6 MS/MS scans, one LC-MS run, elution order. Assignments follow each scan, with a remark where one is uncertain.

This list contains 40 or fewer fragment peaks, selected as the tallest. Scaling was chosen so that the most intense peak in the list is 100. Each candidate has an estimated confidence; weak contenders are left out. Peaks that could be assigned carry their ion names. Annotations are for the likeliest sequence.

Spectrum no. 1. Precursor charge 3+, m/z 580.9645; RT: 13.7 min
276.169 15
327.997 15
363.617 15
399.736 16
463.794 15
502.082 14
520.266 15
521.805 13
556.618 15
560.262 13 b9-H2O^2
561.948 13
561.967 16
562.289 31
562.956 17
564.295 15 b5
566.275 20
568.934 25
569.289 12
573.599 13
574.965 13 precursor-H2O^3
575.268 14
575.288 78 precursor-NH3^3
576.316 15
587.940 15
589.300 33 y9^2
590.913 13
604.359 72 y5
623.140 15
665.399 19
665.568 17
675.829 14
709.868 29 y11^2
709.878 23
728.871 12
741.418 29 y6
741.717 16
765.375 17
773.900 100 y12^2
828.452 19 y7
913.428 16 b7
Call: GHQQLYWSHPRKFG (prob. 0.90)
Chemical formula: C81H113N25O19
Share of listed intensity explained: 47%
Bond coverage: 6 of 13

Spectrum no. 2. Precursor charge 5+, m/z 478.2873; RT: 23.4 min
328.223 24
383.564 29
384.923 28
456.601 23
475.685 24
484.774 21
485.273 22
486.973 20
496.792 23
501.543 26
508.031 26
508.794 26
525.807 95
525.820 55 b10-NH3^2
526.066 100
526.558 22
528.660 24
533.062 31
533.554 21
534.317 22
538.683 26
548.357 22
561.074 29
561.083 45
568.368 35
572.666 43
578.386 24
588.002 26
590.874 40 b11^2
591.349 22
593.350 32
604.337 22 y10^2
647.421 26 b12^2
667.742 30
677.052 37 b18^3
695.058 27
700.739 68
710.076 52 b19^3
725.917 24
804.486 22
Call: RRGGVKRISGLIYEETRGVLK (prob. 0.60)

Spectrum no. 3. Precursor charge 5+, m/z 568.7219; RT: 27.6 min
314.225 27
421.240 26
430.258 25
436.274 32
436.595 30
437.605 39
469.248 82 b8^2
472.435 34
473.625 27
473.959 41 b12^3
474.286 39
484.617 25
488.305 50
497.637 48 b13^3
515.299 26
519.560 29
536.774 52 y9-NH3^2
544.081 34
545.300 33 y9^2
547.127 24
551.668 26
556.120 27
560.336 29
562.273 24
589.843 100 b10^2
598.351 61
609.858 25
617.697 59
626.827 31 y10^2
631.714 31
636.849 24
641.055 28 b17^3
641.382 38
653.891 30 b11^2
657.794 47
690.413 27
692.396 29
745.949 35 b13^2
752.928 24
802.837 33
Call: ATRVRTHDLKKIAPYVAHNFNKLF (prob. 0.90)
Chemical formula: C131H207N39O32
Share of listed intensity explained: 33%
Bond coverage: 8 of 23

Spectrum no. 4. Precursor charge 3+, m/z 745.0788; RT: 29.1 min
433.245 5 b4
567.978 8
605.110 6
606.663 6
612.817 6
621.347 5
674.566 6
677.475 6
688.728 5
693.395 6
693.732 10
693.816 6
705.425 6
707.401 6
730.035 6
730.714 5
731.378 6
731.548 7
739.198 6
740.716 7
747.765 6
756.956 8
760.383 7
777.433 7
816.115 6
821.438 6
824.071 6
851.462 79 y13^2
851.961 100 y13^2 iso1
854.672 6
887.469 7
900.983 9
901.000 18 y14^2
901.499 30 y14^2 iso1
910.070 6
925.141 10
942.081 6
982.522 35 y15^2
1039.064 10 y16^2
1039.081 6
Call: GVIYVPLTDKEKQWSRWK (prob. 0.60)

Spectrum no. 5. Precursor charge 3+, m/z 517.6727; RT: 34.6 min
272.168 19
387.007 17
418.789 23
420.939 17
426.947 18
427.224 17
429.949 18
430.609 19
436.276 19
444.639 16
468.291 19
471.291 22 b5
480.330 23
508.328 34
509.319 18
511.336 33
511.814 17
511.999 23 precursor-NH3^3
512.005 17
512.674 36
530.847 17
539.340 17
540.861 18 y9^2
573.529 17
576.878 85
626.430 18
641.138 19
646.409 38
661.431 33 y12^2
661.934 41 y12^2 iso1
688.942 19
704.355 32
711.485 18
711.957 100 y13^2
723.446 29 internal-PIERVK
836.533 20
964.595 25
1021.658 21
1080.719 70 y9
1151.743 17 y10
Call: KTAVAPIERVKLLL (prob. 0.90)
Chemical formula: C72H131N19O18
Share of listed intensity explained: 33%
Bond coverage: 4 of 13

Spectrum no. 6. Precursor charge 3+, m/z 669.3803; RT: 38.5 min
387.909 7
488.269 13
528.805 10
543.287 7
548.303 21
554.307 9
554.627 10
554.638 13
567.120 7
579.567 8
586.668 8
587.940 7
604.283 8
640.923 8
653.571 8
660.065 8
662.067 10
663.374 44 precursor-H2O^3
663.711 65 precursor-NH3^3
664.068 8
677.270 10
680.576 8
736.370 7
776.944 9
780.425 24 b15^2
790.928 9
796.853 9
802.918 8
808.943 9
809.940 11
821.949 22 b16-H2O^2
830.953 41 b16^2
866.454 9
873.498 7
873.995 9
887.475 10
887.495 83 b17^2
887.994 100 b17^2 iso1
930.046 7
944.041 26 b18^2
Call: GVAARVFRSSPQFGVTLLT (prob. 0.60)

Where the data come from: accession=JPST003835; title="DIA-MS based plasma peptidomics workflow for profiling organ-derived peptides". The sample originates from Mus musculus. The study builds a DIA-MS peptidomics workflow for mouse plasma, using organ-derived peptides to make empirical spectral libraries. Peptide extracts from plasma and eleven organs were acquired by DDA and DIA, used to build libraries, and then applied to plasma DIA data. Sample conditions: material: liver; extract: endogenous peptide extract. No protease was added before measurement. Spectra from timsTOF HT.